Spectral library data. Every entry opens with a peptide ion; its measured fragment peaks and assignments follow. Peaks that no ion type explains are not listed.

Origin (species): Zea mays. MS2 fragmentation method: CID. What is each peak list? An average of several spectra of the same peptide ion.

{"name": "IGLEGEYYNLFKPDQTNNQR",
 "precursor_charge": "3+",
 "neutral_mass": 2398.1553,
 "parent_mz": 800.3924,
 "peak_list": [[993.956, 100, "y16(2+)"], [972.438, 50, "y8"], [1143.528, 48, "y19(2+)"], [900.926, 39, "y14(2+)"], [413.233, 36, "b4"], [819.896, 29, "y13(2+) M+1"], [819.393, 26, "y13(2+)"], [743.682, 25, "y18(3+)"], [794.378, 21, "precursor-18(3+)"], [486.722, 21, "y8(2+)"], [737.862, 20, "y12(2+)"], [965.447, 20, "y15(2+)"], [762.354, 20, "b7"], [550.767, 17, "y9(2+)"], [599.294, 17, "b6"], [624.302, 16, "y10(2+)"], [1115.011, 15, "y18(2+)"], [760.360, 9, "y6"]]}
Conf.: high, 99%